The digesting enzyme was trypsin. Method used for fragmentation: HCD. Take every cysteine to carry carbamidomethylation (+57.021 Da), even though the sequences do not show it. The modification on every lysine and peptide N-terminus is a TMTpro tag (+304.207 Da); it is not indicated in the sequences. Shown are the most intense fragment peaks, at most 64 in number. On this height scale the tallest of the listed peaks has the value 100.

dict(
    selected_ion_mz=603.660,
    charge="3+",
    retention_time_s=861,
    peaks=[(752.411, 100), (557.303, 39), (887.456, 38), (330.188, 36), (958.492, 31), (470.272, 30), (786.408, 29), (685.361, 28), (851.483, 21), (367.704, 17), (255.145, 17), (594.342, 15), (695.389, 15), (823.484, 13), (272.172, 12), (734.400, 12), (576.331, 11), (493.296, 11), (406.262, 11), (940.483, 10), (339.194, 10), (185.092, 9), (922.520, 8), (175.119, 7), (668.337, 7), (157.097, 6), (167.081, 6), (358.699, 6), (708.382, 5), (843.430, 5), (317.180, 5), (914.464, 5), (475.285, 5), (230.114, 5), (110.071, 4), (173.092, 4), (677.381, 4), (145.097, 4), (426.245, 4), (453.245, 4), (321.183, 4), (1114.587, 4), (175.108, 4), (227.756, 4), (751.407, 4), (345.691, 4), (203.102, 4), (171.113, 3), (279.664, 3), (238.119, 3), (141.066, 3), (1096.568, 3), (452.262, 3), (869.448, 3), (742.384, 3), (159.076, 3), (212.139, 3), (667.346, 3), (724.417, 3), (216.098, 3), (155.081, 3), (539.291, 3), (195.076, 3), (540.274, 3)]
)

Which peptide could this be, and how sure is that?
TSTTGVATTQSPTPR
Assignment confidence: 0.99
Other possibilities: none

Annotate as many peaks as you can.
m/z 141.066: int(TG-H2O)
m/z 145.097: int(AT-CO)
m/z 155.081: int(AT-H2O)
m/z 157.097: int(GV)
m/z 159.076: int(TG)
m/z 167.081: int(SP-H2O)
m/z 171.113: int(VA)
m/z 173.092: int(AT)
m/z 175.108: int(TT-CO)
m/z 175.119: y1
m/z 185.092: int(SP)
m/z 203.102: int(TT)
m/z 216.098: int(QS)
m/z 230.114: int(TQ)
m/z 255.145: y2-NH3
m/z 272.172: y2
m/z 406.262: b1
m/z 452.262: y4-H2O
m/z 453.245: y4-NH3
m/z 470.272: y4
m/z 475.285: b2-H2O
m/z 493.296: b2
m/z 539.291: y5-H2O
m/z 540.274: y5-NH3
m/z 557.303: y5
m/z 576.331: b3-H2O
m/z 594.342: b3
m/z 667.346: y6-H2O
m/z 668.337: y6-NH3
m/z 677.381: b4-H2O
m/z 685.361: y6
m/z 695.389: b4
m/z 724.417: a5
m/z 734.400: b5-H2O
m/z 752.411: b5
m/z 786.408: y7
m/z 823.484: a6
m/z 851.483: b6
m/z 869.448: y8-H2O
m/z 887.456: y8
m/z 922.520: b7
m/z 940.483: y9-H2O
m/z 958.492: y9
m/z 1096.568: y11-H2O
m/z 1114.587: y11

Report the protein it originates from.
LIM domain only protein 7 (LMO7, Q8WWI1), residues 1576 to 1590.